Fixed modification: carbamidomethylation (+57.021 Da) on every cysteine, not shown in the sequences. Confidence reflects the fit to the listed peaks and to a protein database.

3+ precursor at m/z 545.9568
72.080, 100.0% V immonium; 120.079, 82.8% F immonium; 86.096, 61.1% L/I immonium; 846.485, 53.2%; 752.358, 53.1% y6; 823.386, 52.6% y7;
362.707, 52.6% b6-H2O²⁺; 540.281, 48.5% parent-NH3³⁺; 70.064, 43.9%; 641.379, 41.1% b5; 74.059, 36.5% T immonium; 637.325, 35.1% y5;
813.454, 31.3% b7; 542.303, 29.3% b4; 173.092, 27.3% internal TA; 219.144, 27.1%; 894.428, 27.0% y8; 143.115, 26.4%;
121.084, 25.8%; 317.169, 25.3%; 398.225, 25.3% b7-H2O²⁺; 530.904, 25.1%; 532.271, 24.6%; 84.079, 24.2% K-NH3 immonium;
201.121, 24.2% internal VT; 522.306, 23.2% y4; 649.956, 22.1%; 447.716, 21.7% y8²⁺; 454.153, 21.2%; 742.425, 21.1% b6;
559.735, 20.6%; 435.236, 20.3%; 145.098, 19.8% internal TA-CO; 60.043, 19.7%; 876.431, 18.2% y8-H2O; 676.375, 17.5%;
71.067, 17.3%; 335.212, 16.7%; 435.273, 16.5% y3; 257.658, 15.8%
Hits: {"KNWIVTAADDSFIR": "99%"}
Formula: C74H114N20O22 | Precursor mass error: +4.2 ppm | From protein: Beta'-coat protein (L484_019430, W9S4T4)

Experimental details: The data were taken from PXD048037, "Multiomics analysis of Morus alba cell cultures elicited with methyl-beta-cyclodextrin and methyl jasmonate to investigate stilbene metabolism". The sample was taken from Morus alba. The sample: material: suspension culture cells; extract: total protein, phenol extraction, tryptic digest. Proteolysis was carried out with trypsin. These are CID spectra acquired on 6550 iFunnel Q-TOF LC/MS.